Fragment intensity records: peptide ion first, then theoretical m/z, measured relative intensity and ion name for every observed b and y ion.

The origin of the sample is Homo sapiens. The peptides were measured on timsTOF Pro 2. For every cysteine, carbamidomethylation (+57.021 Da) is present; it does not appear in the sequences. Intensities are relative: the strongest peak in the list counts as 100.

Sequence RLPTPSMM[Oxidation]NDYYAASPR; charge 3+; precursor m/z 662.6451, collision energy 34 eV
BEGIN PEAKS
(270.192 18) b2,
(359.204 24) y3,
(430.241 50) y4,
(465.730 27) b8 2+,
(468.293 100) b4,
(501.278 32) y5,
(580.265 27) b10 2+,
(602.259 29) y10 2+,
(652.378 20) b6,
(664.341 88) y6,
(667.779 32) y11 2+,
(711.295 21) y12 2+,
(743.329 21) b12 2+,
(759.821 24) y13 2+,
(783.418 15) b7,
(814.366 5) b14 2+,
(827.405 22) y7,
(930.454 16) b8,
(942.432 24) y8,
(1044.496 16) b9,
(1056.474 8) y9,
(1159.523 23) b10,
(1203.510 11) y10,
(1322.587 13) b11
END PEAKS

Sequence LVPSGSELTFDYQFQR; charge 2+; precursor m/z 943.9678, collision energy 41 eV
BEGIN PEAKS
(578.305 50) y4,
(670.341 96) b7,
(741.368 90) y5,
(783.425 80) b8,
(856.395 70) y6,
(884.472 100) b9,
(1003.463 51) y7,
(1104.511 85) y8,
(1146.568 41) b11,
(1346.638 69) y10,
(1433.670 7) y11
END PEAKS

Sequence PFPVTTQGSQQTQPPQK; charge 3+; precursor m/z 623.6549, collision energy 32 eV
BEGIN PEAKS
(275.171 28) y2,
(349.695 55) y6 2+,
(372.224 33) y3,
(441.250 33) b4,
(469.277 100) y4,
(477.754 16) y8 2+,
(542.297 33) b5,
(597.336 25) y5,
(643.345 28) b6,
(698.383 36) y6,
(771.404 44) b7,
(826.442 26) y7,
(828.425 27) b8,
(915.457 27) b9,
(954.500 29) y8,
(1043.516 24) b10,
(1098.554 23) y10,
(1226.612 34) y11,
(1327.660 20) y12
END PEAKS